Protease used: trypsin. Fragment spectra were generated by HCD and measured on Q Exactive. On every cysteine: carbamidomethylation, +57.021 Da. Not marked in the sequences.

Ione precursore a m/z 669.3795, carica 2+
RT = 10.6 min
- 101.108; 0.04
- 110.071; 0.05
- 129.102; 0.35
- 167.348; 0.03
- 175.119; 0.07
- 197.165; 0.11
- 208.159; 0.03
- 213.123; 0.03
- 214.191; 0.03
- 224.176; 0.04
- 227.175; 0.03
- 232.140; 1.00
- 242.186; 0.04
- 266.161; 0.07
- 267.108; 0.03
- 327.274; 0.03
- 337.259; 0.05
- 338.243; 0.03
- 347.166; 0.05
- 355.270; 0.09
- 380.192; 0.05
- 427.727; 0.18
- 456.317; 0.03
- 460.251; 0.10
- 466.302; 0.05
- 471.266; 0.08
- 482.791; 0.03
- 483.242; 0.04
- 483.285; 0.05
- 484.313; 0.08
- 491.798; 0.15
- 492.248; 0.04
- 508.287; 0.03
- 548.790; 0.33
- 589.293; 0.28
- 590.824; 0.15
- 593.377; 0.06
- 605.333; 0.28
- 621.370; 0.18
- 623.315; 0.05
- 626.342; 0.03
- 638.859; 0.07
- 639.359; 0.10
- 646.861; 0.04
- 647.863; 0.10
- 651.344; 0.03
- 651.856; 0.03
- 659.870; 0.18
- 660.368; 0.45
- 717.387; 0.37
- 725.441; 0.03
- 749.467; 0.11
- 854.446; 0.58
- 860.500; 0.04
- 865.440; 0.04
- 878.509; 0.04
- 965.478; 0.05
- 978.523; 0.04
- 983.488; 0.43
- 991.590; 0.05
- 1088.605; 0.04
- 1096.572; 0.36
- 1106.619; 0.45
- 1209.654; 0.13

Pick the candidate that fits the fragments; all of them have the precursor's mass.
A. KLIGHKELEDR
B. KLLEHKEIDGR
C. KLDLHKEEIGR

KLLEHKEIDGR, labeled B. For the b and y ions, the match counts are 9 for A, 22 for B and 8 for C.

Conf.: 0.99
Peak labels: 175.12 -> y1; 232.14 -> y2; 347.17 -> y3; 460.25 -> y4; 589.29 -> y5; 717.39 -> y6; 854.45 -> y7; 427.73 -> y7 2+; 983.49 -> y8; 492.25 -> y8 2+; 1096.57 -> y9; 548.79 -> y9 2+; 1209.65 -> y10; 605.33 -> y10 2+; 242.19 -> b2; 355.27 -> b3; 484.31 -> b4; 621.37 -> b5; 749.47 -> b6; 878.51 -> b7; 991.59 -> b8; 1106.62 -> b9; 965.48 -> y8-H2O; 483.24 -> y8-H2O 2+; 224.18 -> b2-H2O; 337.26 -> b3-H2O; 338.24 -> b3-NH3; 466.30 -> b4-H2O; 860.50 -> b7-H2O; 1088.61 -> b9-H2O; 101.11 -> a1; 214.19 -> a2; 327.27 -> a3; 456.32 -> a4; 593.38 -> a5; 660.37 -> p-H2O 2+; 227.18 -> int LL; 266.16 -> int HK; 267.11 -> int EH; 380.19 -> int LEH; 508.29 -> int LEHK; 110.07 -> imm H